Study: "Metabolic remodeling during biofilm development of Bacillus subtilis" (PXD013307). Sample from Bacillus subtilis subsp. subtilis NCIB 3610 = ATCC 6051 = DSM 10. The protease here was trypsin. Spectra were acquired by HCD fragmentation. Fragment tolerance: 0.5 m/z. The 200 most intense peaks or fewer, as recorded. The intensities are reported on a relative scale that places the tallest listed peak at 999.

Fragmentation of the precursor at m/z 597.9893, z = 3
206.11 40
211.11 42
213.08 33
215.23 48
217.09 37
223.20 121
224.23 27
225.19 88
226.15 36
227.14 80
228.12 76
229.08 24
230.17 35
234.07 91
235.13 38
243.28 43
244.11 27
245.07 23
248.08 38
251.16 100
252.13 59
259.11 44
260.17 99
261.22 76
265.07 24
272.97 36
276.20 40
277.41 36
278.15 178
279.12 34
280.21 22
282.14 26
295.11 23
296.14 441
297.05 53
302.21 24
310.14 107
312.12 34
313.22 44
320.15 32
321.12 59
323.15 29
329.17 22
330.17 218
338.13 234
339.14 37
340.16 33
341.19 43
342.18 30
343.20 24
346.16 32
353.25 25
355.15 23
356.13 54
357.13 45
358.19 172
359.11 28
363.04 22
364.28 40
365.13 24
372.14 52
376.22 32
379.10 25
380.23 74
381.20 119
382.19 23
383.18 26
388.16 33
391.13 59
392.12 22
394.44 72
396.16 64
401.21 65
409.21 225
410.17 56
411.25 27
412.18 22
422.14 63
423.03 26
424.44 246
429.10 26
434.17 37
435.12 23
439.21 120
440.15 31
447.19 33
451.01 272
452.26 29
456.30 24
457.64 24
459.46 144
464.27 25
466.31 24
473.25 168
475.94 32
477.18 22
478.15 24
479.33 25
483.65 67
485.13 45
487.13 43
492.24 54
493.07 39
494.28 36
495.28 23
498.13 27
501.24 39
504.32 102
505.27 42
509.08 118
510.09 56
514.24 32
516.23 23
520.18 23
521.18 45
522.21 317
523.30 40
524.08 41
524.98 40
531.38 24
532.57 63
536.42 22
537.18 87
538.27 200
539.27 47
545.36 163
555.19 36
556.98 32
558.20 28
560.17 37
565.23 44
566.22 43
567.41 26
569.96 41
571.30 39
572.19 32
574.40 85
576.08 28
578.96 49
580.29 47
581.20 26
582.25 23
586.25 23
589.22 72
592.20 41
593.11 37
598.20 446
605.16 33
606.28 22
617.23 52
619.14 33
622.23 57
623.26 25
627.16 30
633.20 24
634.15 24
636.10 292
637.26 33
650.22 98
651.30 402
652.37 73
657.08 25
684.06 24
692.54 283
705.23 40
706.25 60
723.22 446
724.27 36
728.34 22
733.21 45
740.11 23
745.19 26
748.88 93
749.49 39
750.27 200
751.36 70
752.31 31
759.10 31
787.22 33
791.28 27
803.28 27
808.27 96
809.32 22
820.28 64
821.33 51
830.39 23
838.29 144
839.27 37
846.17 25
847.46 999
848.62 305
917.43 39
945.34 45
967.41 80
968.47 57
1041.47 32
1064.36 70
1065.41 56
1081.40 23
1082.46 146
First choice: ASHILNDGHPVLVYTR
Est. probability: 0.99
Modified residues: none | Calculated mass: 1790.9428 Da | Precursor error: +1.8 ppm | Matched intensity: 36% | Cleavages seen: 10 of 15 | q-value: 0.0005 | Taxon: Bacillus subtilis | Cleavage: one end was not made by the enzyme | Order not fixed by the main ion series: N6-G8, P10-V11, Y14-R16
Assignments: [(847.46, "y7"), (296.14, "b3"), (651.30, "y5"), (522.21, "b5 or b10++"), (848.62, "y7 isotope"), (636.10, "y11++"), (692.54, "y12++"), (424.44, "y7++ or y11+++"), (409.21, "b4"), (538.27, "y4"), (278.15, "b3-H2O"), (473.25, "b9++"), (545.36, "y14+++"), (439.21, "y3"), (381.20, "a4 or b11+++"), (504.32, "b5-H2O"), (808.27, "b8"), (748.88, "y13++"), (574.40, "y15+++"), (652.37, "y5 isotope"), (410.17, "b4 isotope"), (539.27, "y4 isotope"), (505.27, "b5-H2O isotope"), (440.15, "y3 isotope"), (809.32, "b8 isotope")]